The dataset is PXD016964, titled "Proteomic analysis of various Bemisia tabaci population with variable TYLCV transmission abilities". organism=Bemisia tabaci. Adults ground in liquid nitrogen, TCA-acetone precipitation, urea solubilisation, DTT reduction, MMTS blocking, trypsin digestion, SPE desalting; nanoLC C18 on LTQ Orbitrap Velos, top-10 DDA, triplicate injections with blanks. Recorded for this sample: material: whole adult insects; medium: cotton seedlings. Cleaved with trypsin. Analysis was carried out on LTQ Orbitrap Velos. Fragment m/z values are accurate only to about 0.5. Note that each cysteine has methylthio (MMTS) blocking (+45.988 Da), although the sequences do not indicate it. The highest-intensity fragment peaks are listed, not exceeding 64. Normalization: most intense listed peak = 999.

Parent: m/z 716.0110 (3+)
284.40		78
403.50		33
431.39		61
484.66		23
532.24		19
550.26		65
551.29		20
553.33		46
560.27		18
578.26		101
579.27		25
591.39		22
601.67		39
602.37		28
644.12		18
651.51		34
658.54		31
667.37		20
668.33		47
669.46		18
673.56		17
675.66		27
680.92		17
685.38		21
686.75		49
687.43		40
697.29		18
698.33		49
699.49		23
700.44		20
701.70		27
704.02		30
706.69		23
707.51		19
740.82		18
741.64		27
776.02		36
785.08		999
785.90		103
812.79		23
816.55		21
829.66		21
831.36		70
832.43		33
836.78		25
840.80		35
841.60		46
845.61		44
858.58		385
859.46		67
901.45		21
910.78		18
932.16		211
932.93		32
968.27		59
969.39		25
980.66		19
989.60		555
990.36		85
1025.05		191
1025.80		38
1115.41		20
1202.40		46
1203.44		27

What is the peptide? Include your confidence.
PADFFPVAVSFHYDGSYAR
Match probability: 0.99

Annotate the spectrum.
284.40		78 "?"
403.50		33 "?"
431.39		61 "b(4)"
484.66		23 "?"
532.24		19 "?"
550.26		65 "?"
551.29		20 "?"
553.33		46 "y(5)"
560.27		18 "?"
578.26		101 "b(5)"
579.27		25 "b(5) isotope"
591.39		22 "?"
601.67		39 "?"
602.37		28 "?"
644.12		18 "?"
651.51		34 "?"
658.54		31 "b(12)++"
667.37		20 "?"
668.33		47 "y(6)"
669.46		18 "y(6) isotope"
673.56		17 "?"
675.66		27 "?"
680.92		17 "?"
685.38		21 "?"
686.75		49 "y(12)++"
687.43		40 "?"
697.29		18 "?"
698.33		49 "?"
699.49		23 "?"
700.44		20 "?"
701.70		27 "?"
704.02		30 "?"
706.69		23 "?"
707.51		19 "?"
740.82		18 "?"
741.64		27 "?"
776.02		36 "?"
785.08		999 "y(14)++"
785.90		103 "?"
812.79		23 "?"
816.55		21 "?"
829.66		21 "?"
831.36		70 "y(7)"
832.43		33 "y(7) isotope"
836.78		25 "?"
840.80		35 "?"
841.60		46 "?"
845.61		44 "b(8)"
858.58		385 "y(15)++"
859.46		67 "?"
901.45		21 "?"
910.78		18 "?"
932.16		211 "y(16)++"
932.93		32 "?"
968.27		59 "?"
969.39		25 "?"
980.66		19 "?"
989.60		555 "y(17)++"
990.36		85 "?"
1025.05		191 "y(18)++"
1025.80		38 "?"
1115.41		20 "y(9)"
1202.40		46 "y(10)"
1203.44		27 "y(10) isotope"

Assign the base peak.
The peak at m/z 785.08 is the ion y(14)++, which here means the last 14 residues (PVAVSFHYDGSYAR), charge 2+.